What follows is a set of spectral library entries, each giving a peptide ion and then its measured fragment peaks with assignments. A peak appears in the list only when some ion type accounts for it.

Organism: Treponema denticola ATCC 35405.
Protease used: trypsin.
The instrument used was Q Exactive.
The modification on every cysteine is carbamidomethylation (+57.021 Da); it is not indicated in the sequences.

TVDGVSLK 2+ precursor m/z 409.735
129.102[31](y1-H2O+)  130.086[18](y1-NH3+)  147.113[29](y1+)
157.097[1](int GV)  169.097[1](int VS-H2O)  173.056[2](int DG)
173.129[100](a2+)  183.113[2](b2-H2O+)  187.108[3](int VS)
201.123[8](b2+)  215.139[6](y4-NH3++)  226.119[3](int GVS-H2O)
242.185[3](y2-H2O+)  244.129[7](int GVS)  260.197[16](y2+)
272.124[11](int VDG)  347.229[15](y3+)  355.162[3](b4-H2O+)
359.156[8](int DGVS)  454.229[1](b5-H2O+)  503.319[12](y5+)
600.334[2](y6-H2O+)  618.346[19](y6+)  717.412[2](y7+)
Reliability: firm, 99%